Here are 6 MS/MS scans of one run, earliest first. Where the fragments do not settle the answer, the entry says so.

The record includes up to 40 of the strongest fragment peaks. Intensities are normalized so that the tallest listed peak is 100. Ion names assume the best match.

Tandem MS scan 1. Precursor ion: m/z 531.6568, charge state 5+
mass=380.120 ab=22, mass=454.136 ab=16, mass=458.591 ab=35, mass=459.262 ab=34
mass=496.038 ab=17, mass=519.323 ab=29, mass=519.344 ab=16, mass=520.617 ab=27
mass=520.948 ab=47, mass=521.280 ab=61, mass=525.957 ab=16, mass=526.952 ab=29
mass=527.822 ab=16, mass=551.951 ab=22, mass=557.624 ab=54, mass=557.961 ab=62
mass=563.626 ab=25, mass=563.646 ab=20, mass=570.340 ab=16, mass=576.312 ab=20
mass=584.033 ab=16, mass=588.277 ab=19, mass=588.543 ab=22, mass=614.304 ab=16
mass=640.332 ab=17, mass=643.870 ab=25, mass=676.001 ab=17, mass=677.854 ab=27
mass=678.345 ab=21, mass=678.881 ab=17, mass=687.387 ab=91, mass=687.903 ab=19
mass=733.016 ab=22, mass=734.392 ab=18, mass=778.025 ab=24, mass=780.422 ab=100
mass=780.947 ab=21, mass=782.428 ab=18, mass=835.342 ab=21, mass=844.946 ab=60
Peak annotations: {"458.591": "y11+++", "520.617": "y13+++", "520.948": "y13+++ M+1", "521.280": "y13+++ M+2", "563.626": "y14+++", "643.870": "y10++", "678.881": "y11-NH3++", "687.387": "y11++", "780.422": "y13++", "835.342": "b9", "844.946": "y14++"}
Rank 1: ISSSSDGSNMEGESSYSKRKKSRF (60%)

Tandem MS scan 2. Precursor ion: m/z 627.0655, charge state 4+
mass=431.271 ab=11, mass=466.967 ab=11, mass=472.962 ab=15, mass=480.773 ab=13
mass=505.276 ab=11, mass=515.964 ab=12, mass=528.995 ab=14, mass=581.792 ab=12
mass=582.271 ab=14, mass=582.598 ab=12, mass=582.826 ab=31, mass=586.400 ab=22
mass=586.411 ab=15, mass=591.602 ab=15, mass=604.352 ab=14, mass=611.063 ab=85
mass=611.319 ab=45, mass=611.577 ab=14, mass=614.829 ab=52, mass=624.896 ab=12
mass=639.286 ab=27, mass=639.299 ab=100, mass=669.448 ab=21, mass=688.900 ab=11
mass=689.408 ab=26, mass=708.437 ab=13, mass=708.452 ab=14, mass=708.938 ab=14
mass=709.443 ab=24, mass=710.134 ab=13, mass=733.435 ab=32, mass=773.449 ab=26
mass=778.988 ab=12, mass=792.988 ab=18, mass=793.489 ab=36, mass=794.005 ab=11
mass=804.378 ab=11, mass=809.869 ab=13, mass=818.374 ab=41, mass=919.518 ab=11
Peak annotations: {"581.792": "b10++", "582.826": "y11-CH4SO++", "586.400": "y5", "591.602": "b16+++", "611.063": "prec-CH4SO++++", "611.319": "prec-CH4SO++++ M+1", "614.829": "y11++", "639.299": "b11++", "733.435": "y6", "809.869": "b15-NH3++", "818.374": "b15++"}
Rank 1: ARERFSQSAEDPSSSHM[+15.9949]GIKIR (60%)

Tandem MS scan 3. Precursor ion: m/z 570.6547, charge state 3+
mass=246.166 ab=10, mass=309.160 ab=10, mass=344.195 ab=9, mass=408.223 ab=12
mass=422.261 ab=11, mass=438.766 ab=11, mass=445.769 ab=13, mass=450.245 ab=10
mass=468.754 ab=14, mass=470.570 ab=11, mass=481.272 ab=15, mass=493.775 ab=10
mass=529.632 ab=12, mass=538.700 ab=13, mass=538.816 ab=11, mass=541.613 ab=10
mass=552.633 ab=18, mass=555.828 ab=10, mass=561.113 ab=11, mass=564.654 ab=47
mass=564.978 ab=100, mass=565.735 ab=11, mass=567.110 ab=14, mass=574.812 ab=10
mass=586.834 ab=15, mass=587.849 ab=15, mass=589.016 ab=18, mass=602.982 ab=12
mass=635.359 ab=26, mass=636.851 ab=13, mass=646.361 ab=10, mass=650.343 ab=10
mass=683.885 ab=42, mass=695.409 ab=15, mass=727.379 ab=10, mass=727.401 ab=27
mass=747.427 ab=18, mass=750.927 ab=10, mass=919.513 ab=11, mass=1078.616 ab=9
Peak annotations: {"344.195": "b3", "564.654": "prec-H2O+++", "564.978": "prec-NH3+++", "586.834": "y11++", "635.359": "b6", "636.851": "b12-H2O++", "683.885": "y13++", "727.401": "y14++", "747.427": "y7", "750.927": "b14-NH3++"}
Rank 1: QKSPPPAEKVEVKVSS (90%)

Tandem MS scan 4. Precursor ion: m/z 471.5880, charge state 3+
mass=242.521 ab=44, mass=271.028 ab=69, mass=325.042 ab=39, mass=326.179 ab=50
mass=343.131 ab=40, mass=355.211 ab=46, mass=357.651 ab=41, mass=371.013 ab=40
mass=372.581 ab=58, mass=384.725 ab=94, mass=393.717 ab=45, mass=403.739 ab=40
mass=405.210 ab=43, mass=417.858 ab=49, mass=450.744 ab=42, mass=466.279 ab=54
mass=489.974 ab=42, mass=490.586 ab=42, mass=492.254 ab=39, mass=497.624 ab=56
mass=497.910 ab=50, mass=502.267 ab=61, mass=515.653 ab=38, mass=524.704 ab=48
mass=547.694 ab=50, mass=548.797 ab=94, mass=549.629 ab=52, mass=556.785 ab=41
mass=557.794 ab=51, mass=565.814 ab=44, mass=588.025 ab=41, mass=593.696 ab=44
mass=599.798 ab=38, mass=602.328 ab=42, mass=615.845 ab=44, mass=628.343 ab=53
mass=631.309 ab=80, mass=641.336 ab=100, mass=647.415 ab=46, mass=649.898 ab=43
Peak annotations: {"326.179": "b6++", "548.797": "y9-H2O++", "557.794": "y9++", "641.336": "b11++"}
Rank 1: ANLSKHPKFEEI (90%)

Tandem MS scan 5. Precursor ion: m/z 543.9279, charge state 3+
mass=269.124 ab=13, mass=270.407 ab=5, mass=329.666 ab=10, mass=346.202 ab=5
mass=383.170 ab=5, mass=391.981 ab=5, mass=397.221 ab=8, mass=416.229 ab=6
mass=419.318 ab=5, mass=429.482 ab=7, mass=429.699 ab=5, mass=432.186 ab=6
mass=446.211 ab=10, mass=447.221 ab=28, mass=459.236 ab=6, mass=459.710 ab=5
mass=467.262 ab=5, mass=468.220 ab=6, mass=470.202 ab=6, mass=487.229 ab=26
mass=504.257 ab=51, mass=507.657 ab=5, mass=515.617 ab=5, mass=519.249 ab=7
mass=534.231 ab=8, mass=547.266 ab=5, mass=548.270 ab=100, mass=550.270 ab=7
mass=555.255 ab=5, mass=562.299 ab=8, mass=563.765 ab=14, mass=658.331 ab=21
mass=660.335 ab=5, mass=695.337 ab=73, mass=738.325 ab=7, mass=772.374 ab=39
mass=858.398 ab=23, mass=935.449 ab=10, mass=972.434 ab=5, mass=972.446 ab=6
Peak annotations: {"269.124": "int. NPG", "329.666": "b6++", "383.170": "int. NPGN", "429.699": "y8++", "432.186": "int. PGNY", "447.221": "y5", "459.710": "b8-NH3++", "468.220": "b8++", "487.229": "b4-NH3", "504.257": "b4", "548.270": "y6", "555.255": "y11-NH3++", "563.765": "y11++", "658.331": "b6", "695.337": "y7", "772.374": "b7", "858.398": "y8", "935.449": "b8", "972.446": "y9"}
Rank 1: KNFNPGNYFTKGGAD (90%)

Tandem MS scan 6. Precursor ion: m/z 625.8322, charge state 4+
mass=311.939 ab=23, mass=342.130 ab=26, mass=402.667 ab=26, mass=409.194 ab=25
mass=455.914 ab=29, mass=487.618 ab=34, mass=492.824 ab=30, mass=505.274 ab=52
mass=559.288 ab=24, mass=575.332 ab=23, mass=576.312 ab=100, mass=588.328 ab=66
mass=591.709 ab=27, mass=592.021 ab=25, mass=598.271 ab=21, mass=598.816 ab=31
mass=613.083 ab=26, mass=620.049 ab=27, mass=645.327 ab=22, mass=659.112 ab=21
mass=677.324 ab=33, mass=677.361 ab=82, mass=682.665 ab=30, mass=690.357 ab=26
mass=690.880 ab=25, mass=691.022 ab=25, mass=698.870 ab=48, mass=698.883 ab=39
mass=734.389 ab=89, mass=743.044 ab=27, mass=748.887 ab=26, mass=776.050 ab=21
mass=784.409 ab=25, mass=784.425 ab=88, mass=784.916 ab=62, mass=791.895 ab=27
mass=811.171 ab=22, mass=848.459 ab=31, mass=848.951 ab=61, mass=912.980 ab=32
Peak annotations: {"505.274": "y4", "559.288": "y5-NH3", "576.312": "y5", "598.816": "b11++", "677.361": "y6", "690.357": "b13-NH3++", "698.870": "b13++", "734.389": "b14++", "848.459": "b16++"}
Rank 1: AVDMARVREPAISAVEQTAQRTT (90%)

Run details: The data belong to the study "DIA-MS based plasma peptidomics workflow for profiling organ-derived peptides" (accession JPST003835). The sample comes from Mus musculus. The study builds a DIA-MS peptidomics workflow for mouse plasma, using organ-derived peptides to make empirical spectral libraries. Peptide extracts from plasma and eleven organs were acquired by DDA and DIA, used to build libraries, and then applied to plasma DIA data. Measurement was carried out with no protease digestion. MS used: timsTOF HT.